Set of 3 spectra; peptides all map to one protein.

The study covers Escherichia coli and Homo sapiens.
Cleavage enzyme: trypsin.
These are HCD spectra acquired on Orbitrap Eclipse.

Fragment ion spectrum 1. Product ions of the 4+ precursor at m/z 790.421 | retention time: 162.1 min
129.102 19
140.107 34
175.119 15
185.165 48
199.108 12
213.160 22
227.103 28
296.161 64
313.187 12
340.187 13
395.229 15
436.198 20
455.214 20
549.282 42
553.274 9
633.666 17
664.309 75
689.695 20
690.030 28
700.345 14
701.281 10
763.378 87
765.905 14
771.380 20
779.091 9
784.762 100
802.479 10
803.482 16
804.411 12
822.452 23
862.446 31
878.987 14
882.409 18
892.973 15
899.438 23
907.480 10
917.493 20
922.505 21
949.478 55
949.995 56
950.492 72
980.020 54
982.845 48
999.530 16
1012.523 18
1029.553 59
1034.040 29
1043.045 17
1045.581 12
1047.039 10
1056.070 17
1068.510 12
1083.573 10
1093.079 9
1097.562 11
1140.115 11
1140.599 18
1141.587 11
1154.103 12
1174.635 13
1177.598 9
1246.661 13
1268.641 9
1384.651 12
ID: VIPELN[+0.9840]GKLTGMAFRVPTANVSVVDLTC[+57.0215]R
Est. probability: 0.90
Fragment matches:
ion	m/z
y(1)	175.119
y(3)	436.198
y(4)	549.282
y(5)	664.309
y(6)	763.378
y(7)	862.446
y(8)	949.478
y(14)^2+	765.905
y(16)^2+	917.493
y(19)^2+	1047.039
y(20)^2+	1097.562
y(21)^2+	1154.103
y(23)^2+	1246.661
y(25)^3+	907.480
y(26)^3+	950.492
y(27)^3+	982.845
b(2)	213.160
b(20)^2+	1056.070
b(22)-H2O^2+	1140.115
b(22)-NH3^2+	1140.599
a(2)	185.165
internal PT	199.108
internal PE	227.103
internal IPE	340.187
internal PELN[+0.9840]	455.214

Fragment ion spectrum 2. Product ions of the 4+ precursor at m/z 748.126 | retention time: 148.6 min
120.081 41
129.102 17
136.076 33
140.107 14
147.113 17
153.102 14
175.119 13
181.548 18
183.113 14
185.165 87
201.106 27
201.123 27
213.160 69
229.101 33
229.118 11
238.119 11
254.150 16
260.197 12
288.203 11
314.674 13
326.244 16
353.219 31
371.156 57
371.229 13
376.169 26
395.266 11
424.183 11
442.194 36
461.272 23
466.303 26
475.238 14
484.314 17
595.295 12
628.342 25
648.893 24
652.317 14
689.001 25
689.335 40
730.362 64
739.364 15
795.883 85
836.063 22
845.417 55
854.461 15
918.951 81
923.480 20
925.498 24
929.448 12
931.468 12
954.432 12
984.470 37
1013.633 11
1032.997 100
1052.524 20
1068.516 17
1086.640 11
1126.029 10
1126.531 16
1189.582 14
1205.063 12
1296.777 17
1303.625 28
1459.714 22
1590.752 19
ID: VIISAPSADAPMFVMGVNHEK[+56.0262]YDNSLK
Est. probability: 0.90
Fragment matches:
ion	m/z
y(1)	147.113
y(2)	260.197
y(4)	461.272
y(6)	739.364
y(7)	923.480
y(8)	1052.524
y(9)	1189.582
y(9)^2+	595.295
y(10)	1303.625
y(10)^2+	652.317
y(12)	1459.714
y(12)^2+	730.362
y(13)	1590.752
y(13)^2+	795.883
y(14)^2+	845.417
y(15)^2+	918.951
y(16)^2+	984.470
y(17)^2+	1032.997
y(17)^3+	689.001
y(18)^2+	1068.516
y(19)^2+	1126.029
y(21)^2+	1205.063
y(22)^3+	836.063
b(2)	213.160
b(3)	326.244
b(5)	484.314
b(9)	854.461
b(10)	925.498
y(1)-H2O	129.102
b(4)-H2O	395.266
b(5)-H2O	466.303
a(2)	185.165
internal IS-H2O	183.113
internal PM-CO	201.106
internal IS	201.123
internal PM	229.101
internal PSAD	371.156
internal PMF	376.169
internal PSADA	442.194
internal PMFV	475.238
F immonium	120.081
Y immonium	136.076
y(17)^3+ iso1	689.335
y(19)^2+ iso1	1126.531

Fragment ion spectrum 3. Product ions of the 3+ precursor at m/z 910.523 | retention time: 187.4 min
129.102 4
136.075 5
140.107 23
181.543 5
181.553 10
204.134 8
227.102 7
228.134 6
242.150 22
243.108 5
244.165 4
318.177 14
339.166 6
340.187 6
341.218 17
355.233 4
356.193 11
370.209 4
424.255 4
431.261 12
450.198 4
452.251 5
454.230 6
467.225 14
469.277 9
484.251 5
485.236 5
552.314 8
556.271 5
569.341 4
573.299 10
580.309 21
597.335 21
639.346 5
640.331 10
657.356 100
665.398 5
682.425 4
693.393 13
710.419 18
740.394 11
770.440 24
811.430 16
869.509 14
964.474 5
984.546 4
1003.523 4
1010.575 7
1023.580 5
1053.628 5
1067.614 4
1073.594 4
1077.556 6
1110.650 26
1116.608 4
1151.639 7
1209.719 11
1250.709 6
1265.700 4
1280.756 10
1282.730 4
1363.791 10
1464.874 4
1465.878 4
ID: GALQNIIPASTGAAK[+56.0262]AVGK[+56.0262]VIPELNGK
Est. probability: 0.90
Fragment matches:
ion	m/z
y(2)	204.134
y(3)	318.177
y(4)	431.261
y(6)	657.356
y(7)	770.440
y(8)	869.509
y(9)	1053.628
y(10)	1110.650
y(11)	1209.719
y(12)	1280.756
y(13)	1464.874
y(20)^2+	1010.575
b(3)	242.150
b(4)	370.209
b(5)	484.251
b(6)	597.335
b(7)	710.419
y(1)-H2O	129.102
y(6)-H2O	639.346
y(6)-NH3	640.331
b(5)-NH3	467.225
b(6)-NH3	580.309
b(7)-NH3	693.393
a(6)	569.341
a(7)	682.425
internal PE	227.102
internal NI	228.134
internal QN	243.108
internal IPE	340.187
internal NII	341.218
internal K[+56.0262]AV	355.233
internal LQN	356.193
internal PELN	454.230
internal LQNI	469.277
internal PASTGA	485.236
y(13) iso1	1465.878

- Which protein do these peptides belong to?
  Glyceraldehyde-3-phosphate dehydrogenase (GAPDH, P04406, Homo sapiens).

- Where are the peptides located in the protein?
  VIISAPSADAPMFVMGVNHEKYDNSLK (119-145), GALQNIIPASTGAAKAVGKVIPELNGK (201-227), VIPELNGKLTGMAFRVPTANVSVVDLTCR (220-248).

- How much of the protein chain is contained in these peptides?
  22% of the sequence (75 out of 335 residues).